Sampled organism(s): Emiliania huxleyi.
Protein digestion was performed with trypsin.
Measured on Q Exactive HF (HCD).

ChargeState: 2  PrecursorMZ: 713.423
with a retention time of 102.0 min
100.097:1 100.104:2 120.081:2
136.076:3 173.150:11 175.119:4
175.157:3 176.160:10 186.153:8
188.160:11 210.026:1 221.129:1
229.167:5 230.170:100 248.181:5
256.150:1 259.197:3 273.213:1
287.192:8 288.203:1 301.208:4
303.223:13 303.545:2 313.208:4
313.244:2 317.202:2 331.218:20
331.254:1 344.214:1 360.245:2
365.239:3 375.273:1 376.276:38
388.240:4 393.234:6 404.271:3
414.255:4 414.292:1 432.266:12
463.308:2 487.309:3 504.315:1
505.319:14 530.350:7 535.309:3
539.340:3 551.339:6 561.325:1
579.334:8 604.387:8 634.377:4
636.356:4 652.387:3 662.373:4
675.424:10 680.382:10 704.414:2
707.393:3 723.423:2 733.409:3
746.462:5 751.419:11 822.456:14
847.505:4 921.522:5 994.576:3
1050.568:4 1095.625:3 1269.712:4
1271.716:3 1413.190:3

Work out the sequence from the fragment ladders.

Converting the precursor at m/z 713.423 (2+) to neutral mass gives 1424.831 Da.

y ladder (C-terminus first), start = water + proton (19.018):
y1 376.276: +357.258 = K(+229.16)
y2 505.319: +129.043 = E
y3 604.387: +99.068 = V
y4 675.424: +71.037 = A
y5 746.462: +71.038 = A
y6 847.505: +101.043 = T
y7 994.576: +147.071 = F
y8 1095.625: +101.049 = T
From the last y ion up to MH+: 330.21 = T with the terminal +229.16

Start at 1.007 (a proton) and follow the b series from the N-terminus:
b1 331.218: +330.211 = T with the terminal +229.16
b2 432.266: +101.048 = T
b3 579.334: +147.068 = F
b4 680.382: +101.048 = T
b5 751.419: +71.037 = A
b6 822.456: +71.037 = A
b7 921.522: +99.066 = V
b8 1050.568: +129.046 = E
How far from the last b ion to MH+ minus water? 357.26 = K(+229.16)

The peptide that matches is [TMT6plex]-TTFTAAVEK[TMT6plex], with a calculated mass of 1424.828 Da.

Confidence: high, 99%
Fragment assignments:
230.170: tag ion
376.276: y1
331.218: b1
822.456: b6
505.319: y2
303.223: a1
432.266: b2
751.419: b5
680.382: b4
675.424: y4
604.387: y3
579.334: b3
551.339: a3
746.462: y5
921.522: b7
414.255: b2-H2O
662.373: b4-H2O
847.505: y6
1050.568: b8
404.271: a2
994.576: y7
652.387: a4
487.309: y2-H2O
1095.625: y8
733.409: b5-H2O
120.081: imm F
723.423: a5
704.414: prec-H2O^2
561.325: b3-H2O